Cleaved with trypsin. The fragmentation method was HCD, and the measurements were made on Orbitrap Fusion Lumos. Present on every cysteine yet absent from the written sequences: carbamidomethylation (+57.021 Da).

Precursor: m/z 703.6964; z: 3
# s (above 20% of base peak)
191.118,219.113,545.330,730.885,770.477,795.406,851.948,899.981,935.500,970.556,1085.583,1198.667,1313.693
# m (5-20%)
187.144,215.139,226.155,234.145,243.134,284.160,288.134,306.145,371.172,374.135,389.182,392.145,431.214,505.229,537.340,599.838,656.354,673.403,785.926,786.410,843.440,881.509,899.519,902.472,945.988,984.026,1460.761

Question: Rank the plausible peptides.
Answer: AFSTLEFDIDAEPKPTLSK
Assignment confidence: very strong, 99%

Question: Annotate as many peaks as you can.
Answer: 234.15 (y2), 545.33 (y5), 770.48 (y7), 899.52 (y8), 970.56 (y9), 1085.58 (y10), 1198.67 (y11), 599.84 (y11++), 1313.69 (y12), 1460.76 (y13), 730.89 (y13++), 795.41 (y14++), 851.95 (y15++), 902.47 (y16++), 945.99 (y17++), 219.11 (b2), 306.15 (b3), 881.51 (y8-H2O), 843.44 (y15-NH3++), 288.13 (b3-H2O), 389.18 (b4-H2O), 191.12 (a2), 187.14 (internal TL-CO), 215.14 (internal TL), 226.16 (internal PK), 243.13 (internal LE), 374.14 (internal EFD-H2O), 392.15 (internal EFD), 431.21 (internal STLE), 505.23 (internal LEFD), 537.34 (internal PKPTL)

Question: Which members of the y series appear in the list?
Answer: y2, y5, y7, y8, y9, y10, y11, y12, y13, y14, y15, y16 and y17.